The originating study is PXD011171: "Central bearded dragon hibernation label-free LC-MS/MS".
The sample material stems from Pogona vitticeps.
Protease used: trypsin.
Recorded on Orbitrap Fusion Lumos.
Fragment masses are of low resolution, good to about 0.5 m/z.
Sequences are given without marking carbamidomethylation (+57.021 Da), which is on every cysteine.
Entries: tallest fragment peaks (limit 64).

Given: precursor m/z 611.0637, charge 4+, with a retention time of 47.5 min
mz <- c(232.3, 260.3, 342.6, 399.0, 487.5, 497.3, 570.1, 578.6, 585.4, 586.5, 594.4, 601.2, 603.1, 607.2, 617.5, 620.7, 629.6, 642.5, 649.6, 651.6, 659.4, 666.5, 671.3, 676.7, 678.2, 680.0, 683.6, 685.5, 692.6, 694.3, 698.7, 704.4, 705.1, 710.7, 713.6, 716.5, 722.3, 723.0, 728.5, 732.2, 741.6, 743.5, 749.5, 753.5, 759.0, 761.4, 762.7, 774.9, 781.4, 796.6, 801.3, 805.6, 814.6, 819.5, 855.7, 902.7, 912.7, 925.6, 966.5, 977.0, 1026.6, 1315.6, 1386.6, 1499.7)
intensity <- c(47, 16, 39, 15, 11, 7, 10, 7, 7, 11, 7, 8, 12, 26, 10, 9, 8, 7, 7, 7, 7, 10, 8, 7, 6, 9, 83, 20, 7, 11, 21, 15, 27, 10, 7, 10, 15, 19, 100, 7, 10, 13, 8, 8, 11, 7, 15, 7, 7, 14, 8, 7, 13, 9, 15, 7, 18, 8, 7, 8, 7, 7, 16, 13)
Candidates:
* CVAGTENWQRVNTEIPVKSPR (near certain)
Molecular formula: C104H169N33O33S
Monoisotopic mass: 2440.2281 Da
Bond coverage: 16 of 20
Stretches of unproven order: A3-G4, K18-R21
Peak labels:
- 728.5: y19+++
- 683.6: y6+
- 232.3: a2+
- 342.6: y6++
- 698.7: y12++
- 685.5: y17+++
- 912.7: y15++
- 260.3: b2+
- 399.0: y7++
- 762.7: y13++
- 855.7: y14++
- 796.6: y7+
- 814.6: b14-H2O++
- 586.5: y5+
- 759.0: b13++
- 487.5: y4+
- 666.5: y6-NH3+
- 620.7: y11++
- 977.0: y16++
- 925.6: y8+
- 651.6: b11++
- 642.5: b11-H2O++
- 732.2: b7+
- 1026.6: y9+
- 761.4: y20+++